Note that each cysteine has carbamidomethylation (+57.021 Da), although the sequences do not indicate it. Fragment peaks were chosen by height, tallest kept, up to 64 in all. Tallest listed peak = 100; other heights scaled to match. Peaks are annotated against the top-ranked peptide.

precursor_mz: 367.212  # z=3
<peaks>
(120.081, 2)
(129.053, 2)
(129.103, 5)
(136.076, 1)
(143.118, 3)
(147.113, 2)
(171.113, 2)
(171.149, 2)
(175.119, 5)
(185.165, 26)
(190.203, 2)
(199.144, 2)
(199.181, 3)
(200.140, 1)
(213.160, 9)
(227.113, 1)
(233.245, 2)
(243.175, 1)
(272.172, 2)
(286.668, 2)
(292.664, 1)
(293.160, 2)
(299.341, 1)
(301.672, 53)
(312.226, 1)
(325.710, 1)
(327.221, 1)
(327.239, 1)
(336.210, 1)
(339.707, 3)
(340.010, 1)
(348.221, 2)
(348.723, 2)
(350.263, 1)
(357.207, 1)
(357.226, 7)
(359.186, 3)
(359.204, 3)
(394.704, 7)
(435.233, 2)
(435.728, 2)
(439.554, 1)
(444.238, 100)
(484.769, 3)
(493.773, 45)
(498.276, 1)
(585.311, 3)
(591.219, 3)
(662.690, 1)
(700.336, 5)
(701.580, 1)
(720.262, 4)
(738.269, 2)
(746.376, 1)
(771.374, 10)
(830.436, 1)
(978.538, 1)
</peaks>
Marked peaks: y1 = 175.119, y2 = 272.172, y3 = 359.204, y5^2 = 301.672, y6^2 = 359.186, y7^2 = 394.704, y8^2 = 444.238, y9^2 = 493.773, b2 = 213.160, b3 = 312.226, y4-NH3 = 498.276, y5-NH3 = 585.311, y5-H2O^2 = 292.664, y5-NH3^2 = 293.160, y6-NH3 = 700.336, y7-NH3 = 771.374, y8-H2O^2 = 435.233, y8-NH3^2 = 435.728, y9-H2O^2 = 484.769, a2 = 185.165, int(VA-CO) = 143.118, int(VA) = 171.113, int(VV-CO) = 171.149, int(VV) = 199.144
Suggested sequence: IVVADSRSPR 99%
Modifications: none
Chemical formula: C46H82N16O15
Monoisotopic mass: 1098.6146 Da
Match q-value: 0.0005
Source protein: Small ribosomal subunit protein bS16 (rpsP, Q88WJ5)
Location: 20-29
Neutral mass: 1098.614 Da

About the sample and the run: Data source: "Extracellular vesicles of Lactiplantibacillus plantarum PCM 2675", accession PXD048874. Conditions of this sample: organism: Lactiplantibacillus plantarum; strain: PCM 2675; material: extracellular vesicles; medium: MRS agar. Proteins were digested with trypsin. The instrument in this experiment was Q Exactive HF.